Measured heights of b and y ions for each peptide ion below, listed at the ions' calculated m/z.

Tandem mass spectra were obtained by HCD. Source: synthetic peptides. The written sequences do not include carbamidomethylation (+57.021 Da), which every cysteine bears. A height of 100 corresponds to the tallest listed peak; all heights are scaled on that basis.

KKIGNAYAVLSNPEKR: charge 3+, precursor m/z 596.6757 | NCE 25
```
Mz = 129.102 ab = 50.5 id = b(2)++
Mz = 175.119 ab = 8.5 id = y(1)
Mz = 257.197 ab = 13.9 id = b(2)
Mz = 265.158 ab = 4.3 id = y(4)++
Mz = 303.214 ab = 25.2 id = y(2)
Mz = 322.180 ab = 4.9 id = y(5)++
Mz = 365.696 ab = 8.2 id = y(6)++
Mz = 370.281 ab = 7.6 id = b(3)
Mz = 388.227 ab = 4.2 id = b(7)++
Mz = 422.238 ab = 12.9 id = y(7)++
Mz = 423.745 ab = 9.0 id = b(8)++
Mz = 471.772 ab = 11.2 id = y(8)++
Mz = 473.279 ab = 20.9 id = b(9)++
Mz = 507.291 ab = 7.3 id = y(9)++
Mz = 529.309 ab = 28.3 id = y(4)
Mz = 529.821 ab = 20.7 id = b(10)++
Mz = 573.338 ab = 7.4 id = b(11)++
Mz = 588.822 ab = 5.1 id = y(10)++
Mz = 612.383 ab = 3.5 id = b(6)
Mz = 630.359 ab = 13.0 id = b(12)++
Mz = 643.352 ab = 19.6 id = y(5)
Mz = 709.873 ab = 33.0 id = y(13)++
Mz = 730.384 ab = 49.8 id = y(6)
Mz = 743.407 ab = 27.2 id = b(14)++
Mz = 766.415 ab = 100.0 id = y(14)++
Mz = 775.446 ab = 4.2 id = b(7)
Mz = 830.462 ab = 67.2 id = y(15)++
Mz = 843.468 ab = 26.1 id = y(7)
Mz = 846.483 ab = 14.3 id = b(8)
Mz = 942.537 ab = 12.9 id = y(8)
Mz = 945.552 ab = 13.5 id = b(9)
Mz = 1013.574 ab = 6.8 id = y(9)
Mz = 1058.636 ab = 3.6 id = b(10)
```

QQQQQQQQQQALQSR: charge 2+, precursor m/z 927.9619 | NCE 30
```
Mz = 175.119 ab = 21.6 id = y(1)
Mz = 257.124 ab = 87.0 id = b(2)
Mz = 262.151 ab = 74.0 id = y(2)
Mz = 385.183 ab = 76.0 id = b(3)
Mz = 390.210 ab = 100.0 id = y(3)
Mz = 503.294 ab = 67.9 id = y(4)
Mz = 513.242 ab = 25.0 id = b(4)
Mz = 574.331 ab = 81.4 id = y(5)
Mz = 641.300 ab = 20.3 id = b(5)
Mz = 702.389 ab = 55.7 id = y(6)
Mz = 769.359 ab = 10.7 id = b(6)
Mz = 799.903 ab = 7.6 id = y(13)++
Mz = 830.448 ab = 59.2 id = y(7)
Mz = 958.506 ab = 75.7 id = y(8)
Mz = 1086.565 ab = 76.4 id = y(9)
Mz = 1214.624 ab = 64.7 id = y(10)
Mz = 1342.682 ab = 55.3 id = y(11)
Mz = 1470.741 ab = 30.1 id = y(12)
Mz = 1598.799 ab = 20.7 id = y(13)
```

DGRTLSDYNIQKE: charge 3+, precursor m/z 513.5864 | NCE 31
```
Mz = 148.060 ab = 20.7 id = y(1)
Mz = 173.056 ab = 0.8 id = b(2)
Mz = 259.153 ab = 3.8 id = y(4)++
Mz = 272.148 ab = 1.6 id = b(5)++
Mz = 276.155 ab = 39.5 id = y(2)
Mz = 315.664 ab = 5.4 id = b(6)++
Mz = 316.174 ab = 2.9 id = y(5)++
Mz = 329.157 ab = 4.7 id = b(3)
Mz = 373.177 ab = 12.9 id = b(7)++
Mz = 397.706 ab = 3.9 id = y(6)++
Mz = 404.214 ab = 28.0 id = y(3)
Mz = 430.204 ab = 9.9 id = b(4)
Mz = 454.709 ab = 3.7 id = b(8)++
Mz = 455.219 ab = 2.5 id = y(7)++
Mz = 511.731 ab = 4.4 id = b(9)++
Mz = 517.298 ab = 25.2 id = y(4)
Mz = 543.289 ab = 24.7 id = b(5)
Mz = 568.273 ab = 3.9 id = b(10)++
Mz = 630.321 ab = 20.2 id = b(6)
Mz = 631.341 ab = 34.7 id = y(5)
Mz = 745.348 ab = 100.0 id = b(7)
Mz = 794.404 ab = 7.1 id = y(6)
Mz = 908.411 ab = 21.1 id = b(8)
Mz = 909.431 ab = 11.8 id = y(7)
Mz = 996.463 ab = 1.7 id = y(8)
Mz = 1022.454 ab = 22.9 id = b(9)
Mz = 1135.538 ab = 2.1 id = b(10)
```